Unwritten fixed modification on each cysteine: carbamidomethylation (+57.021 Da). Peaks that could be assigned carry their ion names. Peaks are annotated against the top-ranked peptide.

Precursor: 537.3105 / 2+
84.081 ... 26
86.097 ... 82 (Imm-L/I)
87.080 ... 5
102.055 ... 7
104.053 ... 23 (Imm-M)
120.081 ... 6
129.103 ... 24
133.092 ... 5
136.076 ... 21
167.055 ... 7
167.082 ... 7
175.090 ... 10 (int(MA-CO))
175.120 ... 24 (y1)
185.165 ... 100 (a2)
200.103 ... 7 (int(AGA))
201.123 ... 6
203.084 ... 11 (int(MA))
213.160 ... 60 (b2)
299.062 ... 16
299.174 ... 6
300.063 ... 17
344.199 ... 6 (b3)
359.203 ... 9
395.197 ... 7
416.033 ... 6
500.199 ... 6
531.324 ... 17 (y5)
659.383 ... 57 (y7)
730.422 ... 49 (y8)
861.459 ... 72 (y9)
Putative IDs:
#1 LVMAGAATLAR | secure, 99%
Modified residues: none | Calculated mass: 1072.6063 Da | Precursor error: +0.1 ppm | Source protein: Heat-inducible transcription repressor HrcA (hrcA, A0AAJ5VDX5) | Protein positions: 230-240 | Measured neutral mass: 1072.606 Da | Residues the ladder does not order: L1-V2, G5-A6, A7-A10

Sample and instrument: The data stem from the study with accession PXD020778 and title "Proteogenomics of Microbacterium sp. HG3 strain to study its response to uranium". The biological source of the sample is Microbacterium sp. Experimental condition: strain: HG3. Enzyme used for proteolysis: trypsin. Instrument used: Q Exactive HF.